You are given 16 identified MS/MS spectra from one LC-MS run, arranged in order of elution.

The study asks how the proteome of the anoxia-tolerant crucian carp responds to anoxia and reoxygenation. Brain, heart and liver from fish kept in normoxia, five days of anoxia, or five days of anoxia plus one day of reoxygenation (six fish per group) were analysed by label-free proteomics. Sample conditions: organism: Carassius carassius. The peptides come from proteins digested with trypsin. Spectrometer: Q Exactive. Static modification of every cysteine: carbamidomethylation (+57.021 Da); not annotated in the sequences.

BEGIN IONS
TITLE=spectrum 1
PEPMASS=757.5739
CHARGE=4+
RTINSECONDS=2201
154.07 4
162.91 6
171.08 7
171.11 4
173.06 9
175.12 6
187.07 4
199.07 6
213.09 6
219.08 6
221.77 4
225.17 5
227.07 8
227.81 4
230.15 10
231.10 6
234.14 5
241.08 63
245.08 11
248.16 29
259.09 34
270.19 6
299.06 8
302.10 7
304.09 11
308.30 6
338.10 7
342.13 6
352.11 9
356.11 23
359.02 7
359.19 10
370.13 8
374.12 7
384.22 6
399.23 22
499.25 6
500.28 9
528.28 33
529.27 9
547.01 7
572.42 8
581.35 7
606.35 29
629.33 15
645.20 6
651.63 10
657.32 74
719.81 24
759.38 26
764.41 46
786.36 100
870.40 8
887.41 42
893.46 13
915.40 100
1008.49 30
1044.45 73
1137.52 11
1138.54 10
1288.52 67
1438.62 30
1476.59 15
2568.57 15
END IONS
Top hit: RIEEEEEEEDMGIGDEEDEGTTKETK
Estimated confidence: very high, 99%
Assignments: internal-GI 171.11, internal-GD 173.06, internal-EG 187.07, internal-ET-H2O 213.09, internal-ED-H2O 227.07, y2-H2O 230.15, internal-ET 231.10, internal-EE-H2O 241.08, internal-ED 245.08, y2 248.16, internal-EE 259.09, b2 270.19, internal-GDE 302.10, internal-DMG 304.09, internal-EED-H2O 356.11, y3-H2O 359.19, internal-EED 374.12, b3 399.23, a4 500.28, b4 528.28, y5 606.35, b5 657.32, y13²⁺ 719.81, y7 764.41, b6 786.36, y16²⁺ 870.40, a7 887.41, y8 893.46, b7 915.40, y9 1008.49, b8 1044.45, y10 1137.52, b10 1288.52, y13 1438.62, b12 1476.59

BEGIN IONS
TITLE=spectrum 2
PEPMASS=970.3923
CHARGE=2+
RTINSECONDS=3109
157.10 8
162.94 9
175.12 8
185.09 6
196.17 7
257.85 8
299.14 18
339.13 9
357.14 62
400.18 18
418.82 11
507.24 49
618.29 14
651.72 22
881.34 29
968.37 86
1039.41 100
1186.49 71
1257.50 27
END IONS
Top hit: YYPSGDAFASGSDDATCR
Estimated confidence: high, 90%
Assignments: internal-PS-CO 157.10, y1 175.12, internal-PS 185.09, a2 299.14, internal-PSGD 357.14, y4 507.24, y8 881.34, y9 968.37, y10 1039.41, y11 1186.49, y12 1257.50

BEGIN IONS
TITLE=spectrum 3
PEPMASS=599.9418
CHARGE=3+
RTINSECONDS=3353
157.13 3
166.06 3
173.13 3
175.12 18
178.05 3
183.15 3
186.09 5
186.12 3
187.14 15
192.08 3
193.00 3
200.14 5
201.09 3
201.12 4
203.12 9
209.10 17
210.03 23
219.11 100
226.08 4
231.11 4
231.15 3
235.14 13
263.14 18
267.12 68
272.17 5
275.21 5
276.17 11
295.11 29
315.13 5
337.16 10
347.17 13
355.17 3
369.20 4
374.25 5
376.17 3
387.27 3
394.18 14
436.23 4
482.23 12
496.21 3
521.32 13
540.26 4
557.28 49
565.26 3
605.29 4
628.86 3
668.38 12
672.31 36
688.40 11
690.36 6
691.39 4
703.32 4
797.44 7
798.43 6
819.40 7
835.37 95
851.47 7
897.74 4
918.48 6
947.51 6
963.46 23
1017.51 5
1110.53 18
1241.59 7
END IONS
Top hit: YMVYMFKYDSTHGR
Estimated confidence: very high, 99%
Assignments: y1 175.12, internal-MV-CO 203.12, internal-MV 231.11, internal-VY-CO 235.14, internal-VY 263.14, a2 267.12, internal-FK 276.17, b2 295.11, y3 369.20, b3-H2O 376.17, b3 394.18, y5-NH3 540.26, y5 557.28, y6 672.31, y7 835.37, y9 1110.53
Apparently also in the isolation window: AHQVVEDGYEFFAKR (3+, m/z 599.30): b2 209.10, b3 337.16, b4 436.23, y4 521.32, y5 668.38

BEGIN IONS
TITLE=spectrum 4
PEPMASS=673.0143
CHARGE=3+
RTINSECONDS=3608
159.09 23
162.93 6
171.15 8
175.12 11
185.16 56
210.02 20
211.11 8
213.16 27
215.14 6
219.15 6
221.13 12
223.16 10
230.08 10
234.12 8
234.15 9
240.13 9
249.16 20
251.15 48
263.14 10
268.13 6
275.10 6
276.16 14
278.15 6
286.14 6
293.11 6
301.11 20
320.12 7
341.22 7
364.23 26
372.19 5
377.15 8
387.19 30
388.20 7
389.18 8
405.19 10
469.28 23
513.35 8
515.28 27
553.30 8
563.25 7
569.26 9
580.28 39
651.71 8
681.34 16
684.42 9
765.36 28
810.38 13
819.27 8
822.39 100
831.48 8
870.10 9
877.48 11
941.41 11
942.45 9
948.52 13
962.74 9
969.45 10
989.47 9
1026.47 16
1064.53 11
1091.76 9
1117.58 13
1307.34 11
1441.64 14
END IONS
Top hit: VILHLKEDQMEYIEEK
Estimated confidence: high, 90%
Assignments: a2 185.16, b2 213.16, y2 276.16, internal-ILH 364.23, y3-H2O 387.19, y3 405.19, y5 681.34, y6 810.38, y7 941.41, y11 1441.64

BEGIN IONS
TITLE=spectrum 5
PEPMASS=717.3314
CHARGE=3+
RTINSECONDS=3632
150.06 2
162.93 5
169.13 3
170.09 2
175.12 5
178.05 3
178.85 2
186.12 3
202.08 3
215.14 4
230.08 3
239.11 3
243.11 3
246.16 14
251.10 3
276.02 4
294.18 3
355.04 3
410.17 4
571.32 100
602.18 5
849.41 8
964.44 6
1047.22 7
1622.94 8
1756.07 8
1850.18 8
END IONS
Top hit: KFFDANYDGKDYDPVEAR
Estimated confidence: high, 90%
Assignments: y1 175.12, internal-GK 186.12, y2 246.16, internal-FFD 410.17, y5 571.32, y7 849.41, y8 964.44

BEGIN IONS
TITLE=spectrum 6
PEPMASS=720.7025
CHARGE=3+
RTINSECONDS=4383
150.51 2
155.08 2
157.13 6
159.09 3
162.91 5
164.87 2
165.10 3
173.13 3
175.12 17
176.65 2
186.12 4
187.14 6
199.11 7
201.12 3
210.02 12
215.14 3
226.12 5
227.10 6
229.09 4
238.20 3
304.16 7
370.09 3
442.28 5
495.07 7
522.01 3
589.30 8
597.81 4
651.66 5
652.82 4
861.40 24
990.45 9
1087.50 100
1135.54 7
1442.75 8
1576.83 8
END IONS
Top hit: AIGKDNFTLIPEGTNGVEER
Estimated confidence: high, 90%
Assignments: a2 157.13, y1 175.12, internal-GK 186.12, internal-TL-CO 187.14, internal-PE-CO 199.11, internal-TL 215.14, internal-PE 227.10, y2 304.16, y5 589.30, y8 861.40, y9 990.45, y10 1087.50

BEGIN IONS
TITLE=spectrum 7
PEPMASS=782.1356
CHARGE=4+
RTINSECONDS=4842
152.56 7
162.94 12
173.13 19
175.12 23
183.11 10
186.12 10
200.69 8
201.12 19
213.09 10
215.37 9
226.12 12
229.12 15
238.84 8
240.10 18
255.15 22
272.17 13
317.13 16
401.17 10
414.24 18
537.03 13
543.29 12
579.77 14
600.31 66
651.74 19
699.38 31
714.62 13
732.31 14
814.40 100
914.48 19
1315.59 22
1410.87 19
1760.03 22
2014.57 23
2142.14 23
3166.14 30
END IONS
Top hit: VGCILSAEKHPDADSLYVEQVDVGEAAPR
Estimated confidence: high, 90%
Assignments: internal-LS-CO 173.13, y1 175.12, internal-LS-H2O 183.11, internal-LS 201.12, internal-PD 213.09, internal-VE 229.12, y2-NH3 255.15, y2 272.17, b3 317.13, internal-DVGE 401.17, b5 543.29, y6 600.31, y7 699.38, y8 814.40

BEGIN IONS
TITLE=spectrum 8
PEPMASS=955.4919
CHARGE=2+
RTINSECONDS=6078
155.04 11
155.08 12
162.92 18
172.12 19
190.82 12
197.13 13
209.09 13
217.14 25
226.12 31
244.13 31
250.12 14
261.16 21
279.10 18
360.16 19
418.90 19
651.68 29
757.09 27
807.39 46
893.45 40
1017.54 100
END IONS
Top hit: MLDKEYLPIGGLGDFNK
Estimated confidence: high, 90%
Assignments: a2 217.14, y2-NH3 244.13, y2 261.16, b3 360.16, y8 807.39, b7 893.45, y10 1017.54

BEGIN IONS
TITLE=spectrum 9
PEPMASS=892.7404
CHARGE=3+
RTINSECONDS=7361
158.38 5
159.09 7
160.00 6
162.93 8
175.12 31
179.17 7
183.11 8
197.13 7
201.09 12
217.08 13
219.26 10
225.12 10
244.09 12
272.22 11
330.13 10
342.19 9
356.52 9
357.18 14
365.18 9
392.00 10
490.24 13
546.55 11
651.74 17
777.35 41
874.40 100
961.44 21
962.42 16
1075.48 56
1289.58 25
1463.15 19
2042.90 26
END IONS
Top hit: LDQAAEEAMVSELDVNSPGTEWER
Estimated confidence: high, 90%
Assignments: imm. W 159.09, y1 175.12, internal-AE 201.09, internal-SE 217.08, internal-DQ 244.09, internal-AEE 330.13, b3 357.18, y3 490.24, y6 777.35, y7 874.40, y8 961.44, y9 1075.48, y11 1289.58

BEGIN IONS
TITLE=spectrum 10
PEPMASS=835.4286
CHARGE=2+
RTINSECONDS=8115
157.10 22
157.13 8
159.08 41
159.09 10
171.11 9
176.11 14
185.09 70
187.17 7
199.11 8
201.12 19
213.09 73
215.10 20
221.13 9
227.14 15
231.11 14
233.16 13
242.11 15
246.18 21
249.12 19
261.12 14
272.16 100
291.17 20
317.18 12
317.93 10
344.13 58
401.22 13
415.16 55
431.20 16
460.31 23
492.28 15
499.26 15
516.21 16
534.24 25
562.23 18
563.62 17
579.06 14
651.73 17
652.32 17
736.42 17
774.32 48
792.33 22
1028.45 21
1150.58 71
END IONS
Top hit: TGLFTPDMAFETIVK
Estimated confidence: high, 90%
Assignments: b2 159.08, y2 246.18, b3 272.16, internal-PDM 344.13, b4-H2O 401.22, internal-PDMA 415.16, y4 460.31, internal-PDMAF 562.23, y6 736.42, y10 1150.58

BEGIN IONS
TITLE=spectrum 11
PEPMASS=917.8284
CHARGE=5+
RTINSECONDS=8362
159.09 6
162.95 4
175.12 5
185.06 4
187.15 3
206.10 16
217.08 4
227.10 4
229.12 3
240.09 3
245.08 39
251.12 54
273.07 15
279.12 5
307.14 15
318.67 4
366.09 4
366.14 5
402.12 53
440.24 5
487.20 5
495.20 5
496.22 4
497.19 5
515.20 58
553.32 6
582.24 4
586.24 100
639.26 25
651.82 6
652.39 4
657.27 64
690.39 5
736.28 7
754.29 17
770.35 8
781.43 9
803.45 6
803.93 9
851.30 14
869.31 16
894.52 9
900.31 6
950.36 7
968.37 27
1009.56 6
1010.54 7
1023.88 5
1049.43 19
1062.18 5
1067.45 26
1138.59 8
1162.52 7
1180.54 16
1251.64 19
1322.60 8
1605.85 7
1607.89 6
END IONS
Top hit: MFSEADACEHWIDEKEQWLNSMEIPEKLEDLEVIQHR
Estimated confidence: high, 90%
Assignments: imm. W 159.09, y1 175.12, a2 251.12, b2 279.12, b3 366.14, y3 440.24, y4 553.32, y5 652.39, y11²⁺ 690.39, y6 781.43, y7 894.52, y8 1009.56, y9 1138.59, y13 1605.85

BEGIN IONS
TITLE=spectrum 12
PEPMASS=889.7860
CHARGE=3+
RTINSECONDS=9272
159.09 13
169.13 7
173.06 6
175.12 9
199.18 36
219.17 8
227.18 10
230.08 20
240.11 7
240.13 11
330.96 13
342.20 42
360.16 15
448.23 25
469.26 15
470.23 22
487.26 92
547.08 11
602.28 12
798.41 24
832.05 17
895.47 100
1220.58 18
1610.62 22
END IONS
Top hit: LLDMLGTLDRWIDETPPVDQPSR
Estimated confidence: high, 90%
Assignments: imm. W 159.09, y1 175.12, a2 199.18, b2 227.18, b3 342.20, internal-LDM 360.16, y8²⁺ 448.23, y4-H2O 469.26, y4-NH3 470.23, y4 487.26, y5 602.28, y7 798.41, y8 895.47

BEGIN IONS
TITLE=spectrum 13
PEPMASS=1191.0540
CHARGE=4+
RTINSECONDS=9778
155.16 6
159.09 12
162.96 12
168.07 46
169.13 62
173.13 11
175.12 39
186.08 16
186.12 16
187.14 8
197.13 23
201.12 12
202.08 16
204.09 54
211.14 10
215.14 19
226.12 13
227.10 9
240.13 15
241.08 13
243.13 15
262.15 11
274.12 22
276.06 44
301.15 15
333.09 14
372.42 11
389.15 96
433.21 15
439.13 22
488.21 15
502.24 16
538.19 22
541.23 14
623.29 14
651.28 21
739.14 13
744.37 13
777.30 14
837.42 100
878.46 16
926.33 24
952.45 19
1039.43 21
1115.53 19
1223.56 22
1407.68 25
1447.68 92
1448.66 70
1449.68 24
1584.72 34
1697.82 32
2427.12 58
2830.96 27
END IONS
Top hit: LCDYVCDLLLEESNVQPVSTPVTVCGDIHGQFYDLCELFR
Estimated confidence: high, 90%
Assignments: y1 175.12, b2 274.12, internal-CGD 333.09, b3 389.15, internal-CDY 439.13, internal-CDYV 538.19, y9-NH3²⁺ 623.29, b5 651.28, y6 837.42, b7 926.33, y7 952.45, b8 1039.43, y8 1115.53, y11 1447.68, y12 1584.72, y13 1697.82

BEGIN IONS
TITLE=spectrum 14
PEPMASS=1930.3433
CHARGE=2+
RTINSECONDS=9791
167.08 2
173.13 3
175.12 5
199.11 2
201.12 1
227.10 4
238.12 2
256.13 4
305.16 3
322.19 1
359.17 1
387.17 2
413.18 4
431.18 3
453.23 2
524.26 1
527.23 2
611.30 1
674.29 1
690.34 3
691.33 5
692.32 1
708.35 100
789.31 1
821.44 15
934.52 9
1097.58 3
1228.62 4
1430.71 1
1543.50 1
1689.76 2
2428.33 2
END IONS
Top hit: SIDDLPEWNFDGSSTYQSEGSNSDMYLIPSAMFR
Estimated confidence: high, 90%
Assignments: a2 173.13, y1 175.12, internal-PE-CO 199.11, b2 201.12, internal-PE 227.10, internal-PSA-H2O 238.12, internal-PSA 256.13, y2-NH3 305.16, y2 322.19, internal-PSAM 387.17, b4 431.18, y3 453.23, y4 524.26, internal-PEWN 527.23, y5 611.30, y6-H2O 690.34, y6-NH3 691.33, y6 708.35, y7 821.44, y8 934.52, y9 1097.58, y10 1228.62

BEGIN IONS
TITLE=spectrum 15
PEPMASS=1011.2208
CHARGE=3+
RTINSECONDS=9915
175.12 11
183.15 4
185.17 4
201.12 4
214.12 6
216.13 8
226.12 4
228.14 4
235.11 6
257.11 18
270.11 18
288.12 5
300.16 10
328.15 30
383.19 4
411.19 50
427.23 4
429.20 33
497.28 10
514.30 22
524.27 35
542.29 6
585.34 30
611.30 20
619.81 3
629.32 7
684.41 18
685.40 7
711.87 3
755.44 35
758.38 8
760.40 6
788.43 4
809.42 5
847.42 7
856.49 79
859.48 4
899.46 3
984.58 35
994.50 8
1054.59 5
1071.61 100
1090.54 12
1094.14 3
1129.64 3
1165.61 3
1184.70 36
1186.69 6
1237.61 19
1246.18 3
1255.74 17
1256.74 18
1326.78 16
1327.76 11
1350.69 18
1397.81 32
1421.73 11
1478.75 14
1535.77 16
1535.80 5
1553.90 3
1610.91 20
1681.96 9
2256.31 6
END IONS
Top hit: [Acetyl]-VDATLSFAKDFLAGGVAAAISKTAVAPIER
Estimated confidence: very high, 99%
Assignments: y1 175.12, internal-LS 201.12, internal-GGV 214.12, internal-SK 216.13, internal-GVA 228.14, internal-SF 235.11, b2 257.11, internal-DAT-H2O 270.11, internal-DAT 288.12, a3 300.16, b3 328.15, b4-H2O 411.19, b4 429.20, y4-NH3 497.28, y4 514.30, b5-H2O 524.27, b5 542.29, y5 585.34, b6-H2O 611.30, b6 629.32, y6 684.41, y7 755.44, b7-H2O 758.38, b8 847.42, y8 856.49, y9 984.58, y10-NH3 1054.59, y10 1071.61, b10 1090.54, y11 1184.70, b11 1237.61, y12 1255.74, y12 13C 1256.74, y13 1326.78, b12 1350.69, y14 1397.81, b13 1421.73, b14 1478.75, b15 1535.77, y16 1553.90, y17 1610.91, y18 1681.96

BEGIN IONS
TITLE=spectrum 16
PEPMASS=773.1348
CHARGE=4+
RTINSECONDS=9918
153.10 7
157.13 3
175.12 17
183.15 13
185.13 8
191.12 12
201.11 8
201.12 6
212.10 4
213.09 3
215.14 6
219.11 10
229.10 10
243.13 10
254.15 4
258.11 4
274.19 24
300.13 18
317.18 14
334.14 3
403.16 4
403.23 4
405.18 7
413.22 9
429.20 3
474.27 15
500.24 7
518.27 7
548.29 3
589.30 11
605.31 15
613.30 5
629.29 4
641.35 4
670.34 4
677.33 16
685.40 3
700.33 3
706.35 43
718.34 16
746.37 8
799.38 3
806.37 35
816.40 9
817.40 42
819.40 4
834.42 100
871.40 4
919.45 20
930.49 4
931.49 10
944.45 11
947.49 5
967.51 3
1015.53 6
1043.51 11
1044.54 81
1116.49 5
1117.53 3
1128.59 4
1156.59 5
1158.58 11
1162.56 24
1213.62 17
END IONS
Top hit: AFADALEVIPMALAENSGMNPIQTMAEVR
Estimated confidence: very high, 98%
Assignments: internal-AL-CO 157.13, y1 175.12, internal-AL 185.13, a2 191.12, b2-H2O 201.11, internal-NP 212.10, internal-LE-CO 215.14, b2 219.11, internal-PM 229.10, internal-LE 243.13, internal-ADA 258.11, y2 274.19, internal-FAD 334.14, y3 403.23, b4 405.18, internal-IPMA 413.22, internal-DALE 429.20, y4 474.27, b6 589.30, y5 605.31, internal-PMALAE 613.30, b7-H2O 700.33, y6 706.35, b7 718.34, y7-H2O 816.40, b8 817.40, y7 834.42, b9 930.49, y8 947.49, y9 1044.54, b11 1158.58